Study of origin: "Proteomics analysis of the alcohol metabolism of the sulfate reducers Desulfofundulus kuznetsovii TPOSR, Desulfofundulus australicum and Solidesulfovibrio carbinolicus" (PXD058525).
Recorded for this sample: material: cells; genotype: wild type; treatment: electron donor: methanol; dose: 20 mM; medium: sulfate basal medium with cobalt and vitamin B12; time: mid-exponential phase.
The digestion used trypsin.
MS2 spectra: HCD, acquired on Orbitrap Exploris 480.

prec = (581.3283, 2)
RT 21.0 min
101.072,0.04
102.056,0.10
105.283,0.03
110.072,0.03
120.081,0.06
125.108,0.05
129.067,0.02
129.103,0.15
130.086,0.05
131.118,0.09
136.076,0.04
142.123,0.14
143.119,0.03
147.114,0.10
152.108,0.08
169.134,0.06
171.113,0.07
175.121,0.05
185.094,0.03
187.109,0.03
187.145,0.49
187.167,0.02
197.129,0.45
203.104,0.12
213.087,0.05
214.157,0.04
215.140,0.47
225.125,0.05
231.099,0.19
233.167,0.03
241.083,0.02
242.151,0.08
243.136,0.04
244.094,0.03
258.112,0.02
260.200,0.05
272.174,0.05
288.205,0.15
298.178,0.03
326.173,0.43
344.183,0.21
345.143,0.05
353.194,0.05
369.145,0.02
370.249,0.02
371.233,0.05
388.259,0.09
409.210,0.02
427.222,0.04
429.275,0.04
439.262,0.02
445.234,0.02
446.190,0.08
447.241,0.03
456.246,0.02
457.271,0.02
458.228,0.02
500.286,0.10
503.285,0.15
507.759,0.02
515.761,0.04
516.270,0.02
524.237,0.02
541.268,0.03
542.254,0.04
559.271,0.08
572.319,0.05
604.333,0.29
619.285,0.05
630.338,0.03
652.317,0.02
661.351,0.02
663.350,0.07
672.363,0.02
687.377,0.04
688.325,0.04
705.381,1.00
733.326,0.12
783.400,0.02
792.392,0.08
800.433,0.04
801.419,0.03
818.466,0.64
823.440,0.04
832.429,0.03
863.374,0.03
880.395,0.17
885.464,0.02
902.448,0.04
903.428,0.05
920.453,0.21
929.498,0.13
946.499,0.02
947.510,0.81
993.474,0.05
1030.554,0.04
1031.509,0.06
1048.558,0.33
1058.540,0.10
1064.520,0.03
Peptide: LTEITTDQLK
Probability: 99%
Modified residues: none
Elemental formula: C50H88N12O19
Mass error: +11.3 ppm
Intensity explained: 70%
Cleavages seen: 9 of 9
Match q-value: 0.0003
Protein match: Phosphate-binding protein (C3Y92_03205, A0A4P6HGM9)
Measured neutral mass: 1160.642 Da
Order not shown by the fragments: none
Ions assigned: 147.114 [y1], 260.200 [y2], 388.259 [y3], 503.285 [y4], 604.333 [y5], 705.381 [y6], 353.194 [y6^2+], 818.466 [y7], 947.510 [y8], 1048.558 [y9], 215.140 [b2], 344.183 [b3], 457.271 [b4], 902.448 [b8], 129.103 [y1-H2O], 130.086 [y1-NH3], 370.249 [y3-H2O], 371.233 [y3-NH3], 687.377 [y6-H2O], 929.498 [y8-H2O], 1030.554 [y9-H2O], 516.270 [y9-NH3^2+], 197.129 [b2-H2O], 326.173 [b3-H2O], 439.262 [b4-H2O], 187.145 [a2], 429.275 [a4], 572.319 [precursor-H2O^2+], 185.094 [internal TT-H2O], 203.104 [internal TT], 213.087 [internal TE-H2O], 225.125 [internal EI-H2O], 231.099 [internal TE], 243.136 [internal EI], 244.094 [internal DQ], 345.143 [internal TDQ], 445.234 [internal TEIT], 446.190 [internal TTDQ], 458.228 [internal TDQL], 101.072 [Imm-Q], 102.056 [Imm-E]
Likely interfering peptide: LQQEYPDLR (2+), giving 175.121 [y1], 242.151 [b2], 288.205 [y2], 500.286 [y4], 663.350 [y5], 792.392 [y6], 920.453 [y7]